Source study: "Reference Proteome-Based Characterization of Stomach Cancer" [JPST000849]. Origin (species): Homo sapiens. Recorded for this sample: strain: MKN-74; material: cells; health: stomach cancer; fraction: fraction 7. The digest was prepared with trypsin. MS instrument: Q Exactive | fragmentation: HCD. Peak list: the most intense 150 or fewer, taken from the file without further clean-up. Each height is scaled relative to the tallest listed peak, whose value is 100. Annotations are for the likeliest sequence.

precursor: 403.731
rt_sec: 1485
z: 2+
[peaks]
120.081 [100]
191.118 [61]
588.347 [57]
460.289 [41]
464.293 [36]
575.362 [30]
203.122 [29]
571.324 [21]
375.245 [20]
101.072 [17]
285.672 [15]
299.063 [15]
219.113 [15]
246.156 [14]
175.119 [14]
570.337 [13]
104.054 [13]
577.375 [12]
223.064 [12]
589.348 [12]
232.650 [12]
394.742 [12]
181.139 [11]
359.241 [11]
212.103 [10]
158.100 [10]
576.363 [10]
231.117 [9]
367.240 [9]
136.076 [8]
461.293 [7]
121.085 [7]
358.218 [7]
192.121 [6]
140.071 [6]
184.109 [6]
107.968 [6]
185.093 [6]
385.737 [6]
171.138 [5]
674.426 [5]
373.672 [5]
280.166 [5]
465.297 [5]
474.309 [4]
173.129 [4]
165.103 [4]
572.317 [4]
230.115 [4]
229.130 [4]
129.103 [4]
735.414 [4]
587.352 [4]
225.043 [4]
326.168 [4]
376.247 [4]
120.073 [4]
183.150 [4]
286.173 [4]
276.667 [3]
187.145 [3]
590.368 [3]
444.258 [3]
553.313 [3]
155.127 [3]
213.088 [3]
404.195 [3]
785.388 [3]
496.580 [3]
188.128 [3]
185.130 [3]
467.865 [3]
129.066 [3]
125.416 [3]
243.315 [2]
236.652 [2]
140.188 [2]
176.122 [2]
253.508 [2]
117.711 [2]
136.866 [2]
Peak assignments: 101.072 -> Q immonium | 120.081 -> F immonium | 121.085 -> F immonium M+1 | 175.119 -> y(1) | 176.122 -> y(1) M+1 | 185.130 -> IA internal | 191.118 -> a(2) | 192.121 -> a(2) M+1 | 212.103 -> QT-18 internal | 219.113 -> b(2) | 229.130 -> y(2)-17 | 230.115 -> QT internal | 246.156 -> y(2) | 285.672 -> y(5)-18^2+ | 286.173 -> y(5)-18^2+ M+1 | 359.241 -> y(3) | 460.289 -> y(4) | 461.293 -> y(4) M+1 | 570.337 -> y(5)-18 | 571.324 -> y(5)-17 | 588.347 -> y(5) | 589.348 -> y(5) M+1 | 735.414 -> y(6)
Proposed peptide: AFQTIAR
P(correct): 0.85
Runners-up: AFQTLAR (prob. 0.15)
Mass alone cannot separate the I and L versions.
Chemical formula: C36H59N11O10
Calculated mass: 805.4446 Da
Explained intensity: 52%
Measured neutral mass: 805.447 Da
Residues the ladder does not order: none